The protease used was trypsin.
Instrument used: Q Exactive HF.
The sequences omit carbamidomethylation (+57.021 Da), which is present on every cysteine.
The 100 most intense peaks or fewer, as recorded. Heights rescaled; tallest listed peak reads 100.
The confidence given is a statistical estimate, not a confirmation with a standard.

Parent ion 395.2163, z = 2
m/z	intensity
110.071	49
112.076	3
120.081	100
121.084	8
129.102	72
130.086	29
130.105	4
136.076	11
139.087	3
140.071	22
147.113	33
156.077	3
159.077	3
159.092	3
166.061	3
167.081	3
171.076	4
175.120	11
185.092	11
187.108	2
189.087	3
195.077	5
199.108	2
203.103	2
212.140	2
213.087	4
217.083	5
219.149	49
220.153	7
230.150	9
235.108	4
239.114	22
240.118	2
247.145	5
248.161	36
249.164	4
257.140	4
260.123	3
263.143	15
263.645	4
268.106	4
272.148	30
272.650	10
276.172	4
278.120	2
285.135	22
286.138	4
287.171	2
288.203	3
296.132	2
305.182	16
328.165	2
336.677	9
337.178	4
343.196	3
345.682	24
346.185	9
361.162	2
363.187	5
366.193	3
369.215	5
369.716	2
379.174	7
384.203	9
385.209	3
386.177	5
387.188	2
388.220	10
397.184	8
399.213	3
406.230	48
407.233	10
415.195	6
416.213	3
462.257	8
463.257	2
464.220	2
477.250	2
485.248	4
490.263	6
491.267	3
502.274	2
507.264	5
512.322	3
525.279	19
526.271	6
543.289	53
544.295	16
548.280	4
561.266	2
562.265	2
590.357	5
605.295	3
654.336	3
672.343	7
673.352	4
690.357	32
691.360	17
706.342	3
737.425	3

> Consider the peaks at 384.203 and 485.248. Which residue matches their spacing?
Taking the difference yields 101.045, in agreement with threonine (T), residue mass 101.048.

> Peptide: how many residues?
Residues: 7.

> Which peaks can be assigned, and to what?
110.071 [imm. H]; 120.081 [imm. F]; 121.084 [imm. F M+1]; 129.102 [y(1)-18]; 130.086 [y(1)-17]; 130.105 [y(1)-18 M+1]; 147.113 [y(1)]; 159.077 [TG internal]; 219.149 [a(2)]; 220.153 [a(2) M+1]; 230.150 [y(2)-18]; 239.114 [HT internal]; 240.118 [HT internal M+1]; 247.145 [b(2)]; 248.161 [y(2)]; 249.164 [y(2) M+1]; 257.140 [FH-28 internal]; 260.123 [TGT internal]; 263.143 [y(5)-18(2+)]; 263.645 [y(5)-18(2+) M+1]; 272.148 [y(5)(2+)]; 272.650 [y(5)(2+) M+1]; 285.135 [FH internal]; 286.138 [FH internal M+1]; 287.171 [y(3)-18]; 305.182 [y(3)]; 336.677 [y(6)-18(2+)]; 337.178 [y(6)-18(2+) M+1]; 345.682 [y(6)(2+)]; 346.185 [y(6)(2+) M+1]; 366.193 [b(3)-18]; 384.203 [b(3)]; 385.209 [b(3) M+1]; 388.220 [y(4)-18]; 397.184 [HTGT internal]; 406.230 [y(4)]; 407.233 [y(4) M+1]; 485.248 [b(4)]; 525.279 [y(5)-18]; 543.289 [y(5)]; 544.295 [y(5) M+1]; 672.343 [y(6)-18]; 673.352 [y(6)-18 M+1]; 690.357 [y(6)]; 691.360 [y(6) M+1]

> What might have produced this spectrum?
VFHTGTK [firm]

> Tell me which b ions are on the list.
b2, b3 and b4.